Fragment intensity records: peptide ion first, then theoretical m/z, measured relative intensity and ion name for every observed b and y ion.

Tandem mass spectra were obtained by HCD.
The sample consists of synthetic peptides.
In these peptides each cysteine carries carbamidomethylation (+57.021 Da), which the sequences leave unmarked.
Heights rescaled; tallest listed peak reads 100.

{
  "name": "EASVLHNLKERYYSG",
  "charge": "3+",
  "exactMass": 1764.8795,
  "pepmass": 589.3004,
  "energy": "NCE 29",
  "mz": [163.071,201.087,288.119,451.722,508.264,565.285,633.815,645.299,690.357,739.891,774.342,783.407,818.926,902.437,1015.521,1129.564],
  "ab": [15,17,5,5,5,15,98,10,100,27,29,95,22,15,10,17],
  "assignment": ["y(2)","b(2)","b(3)","y(7)++","y(8)++","y(9)++","y(10)++","y(5)","y(11)++","y(12)++","y(6)","y(13)++","y(14)++","y(7)","y(8)","y(9)"]
}

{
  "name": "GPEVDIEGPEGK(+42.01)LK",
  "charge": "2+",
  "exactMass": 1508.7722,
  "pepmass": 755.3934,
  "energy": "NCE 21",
  "mz": [147.113,155.081,260.197,284.124,383.193,430.302,487.324,498.219,611.304,613.835,678.356,713.419,726.883,740.346,770.441,797.368,899.483,1012.567,1023.463,1080.484,1127.594,1226.663,1250.590,1355.705,1363.674],
  "ab": [8,7,7,31,25,1,8,23,37,2,2,27,5,49,100,13,69,25,5,1,55,19,6,4,9],
  "assignment": ["y(1)","b(2)","y(2)","b(3)","b(4)","y(3)","y(4)","b(5)","b(6)","y(11)++","y(12)++","y(6)","y(13)++","b(7)","y(7)","b(8)","y(8)","y(9)","b(10)","b(11)","y(10)","y(11)","b(12)","y(12)","b(13)"]
}

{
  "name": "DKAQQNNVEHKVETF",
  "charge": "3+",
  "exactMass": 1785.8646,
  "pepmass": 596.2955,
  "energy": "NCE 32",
  "mz": [166.086,244.129,267.134,286.145,315.166,343.167,380.703,396.177,400.188,443.225,445.224,449.723,494.759,514.244,551.780,571.283,582.773,608.801,623.340,646.821,672.831,685.326,696.355,736.860,760.399,760.876,772.379,799.369,811.400,836.426,889.441,898.438,988.510,1027.480,1102.553,1164.539,1216.596,1344.654],
  "ab": [100,39,59,3,24,8,20,4,31,15,6,13,4,3,4,11,8,6,35,26,14,14,20,12,38,30,68,37,18,3,37,6,6,7,4,4,3,3],
  "assignment": ["y(1)","b(2)","y(2)","b(5)++","b(3)","b(6)++","y(6)++","y(3)","b(7)++","b(4)","y(7)++","b(8)++","y(8)++","b(9)++","y(9)++","b(5)","b(10)++","y(10)++","y(5)","b(11)++","y(11)++","b(6)","b(12)++","y(12)++","y(6)","b(13)++","y(13)++","b(7)","b(14)++","y(14)++","y(7)","b(8)","y(8)","b(9)","y(9)","b(10)","y(10)","y(11)"]
}

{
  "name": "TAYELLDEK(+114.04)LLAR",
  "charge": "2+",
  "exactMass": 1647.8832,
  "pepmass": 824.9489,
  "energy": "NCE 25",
  "mz": [173.092,175.119,246.156,336.155,359.240,465.198,472.324,578.282,592.854,657.375,691.366,714.462,738.906,774.425,806.393,843.505,935.436,958.532,1071.616,1177.573,1184.700,1290.658,1313.742,1403.742,1474.779,1476.806],
  "ab": [9,17,42,16,23,37,21,38,8,14,23,20,77,6,11,29,9,100,88,10,48,10,24,17,7,8],
  "assignment": ["b(2)","y(1)","y(2)","b(3)","y(3)","b(4)","y(4)","b(5)","y(9)++","y(10)++","b(6)","y(5)","y(11)++","y(12)++","b(7)","y(6)","b(8)","y(7)","y(8)","b(9)","y(9)","b(10)","y(10)","b(11)","b(12)","y(11)"]
}

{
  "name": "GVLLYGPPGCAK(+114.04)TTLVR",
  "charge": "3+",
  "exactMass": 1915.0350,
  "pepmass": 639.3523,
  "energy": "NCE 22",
  "mz": [157.097,175.119,270.181,383.265,416.256,451.775,488.319,546.329,589.367,603.350,608.827,657.353,685.864,767.396,823.938,880.480,902.542,1216.647],
  "ab": [4,1,31,13,1,1,1,8,3,6,4,60,85,100,35,14,1,4],
  "assignment": ["b(2)","y(1)","b(3)","b(4)","y(6)++","y(7)++","y(4)","b(5)","y(5)","b(6)","y(10)++","y(11)++","y(12)++","y(13)++","y(14)++","y(15)++","y(7)","y(10)"]
}

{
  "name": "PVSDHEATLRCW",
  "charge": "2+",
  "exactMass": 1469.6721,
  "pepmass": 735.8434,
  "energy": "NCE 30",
  "mz": [197.128,284.160,365.128,399.187,521.229,536.246,536.753,553.783,594.267,633.798,634.313,637.783,665.289,687.317,735.361,806.398,837.374,935.440,950.458,1072.499,1106.559,1187.526,1274.558,1373.627],
  "ab": [29,15,12,37,19,27,46,14,14,17,24,100,27,39,55,64,7,59,5,47,5,17,55,6],
  "assignment": ["b(2)","b(3)","y(2)","b(4)","y(3)","b(5)","y(8)++","b(10)++","y(9)++","b(11)++","y(4)","y(10)++","b(6)","y(11)++","y(5)","y(6)","b(8)","y(7)","b(9)","y(8)","b(10)","y(9)","y(10)","y(11)"]
}

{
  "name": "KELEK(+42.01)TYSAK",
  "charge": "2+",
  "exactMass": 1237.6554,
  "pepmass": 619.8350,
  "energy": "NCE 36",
  "mz": [147.113,218.150,258.145,305.182,335.692,371.229,386.216,468.245,500.271,511.264,569.293,670.377,739.398,771.425,868.441,934.488,981.525,1021.520,1092.557,1110.568],
  "ab": [84,59,28,84,6,19,6,72,16,6,81,19,62,25,62,9,100,9,22,69],
  "assignment": ["y(1)","y(2)","b(2)","y(3)","b(5)++","b(3)","b(6)++","y(4)","b(4)","b(8)++","y(5)","b(5)","y(6)","b(6)","y(7)","b(7)","y(8)","b(8)","b(9)","y(9)"]
}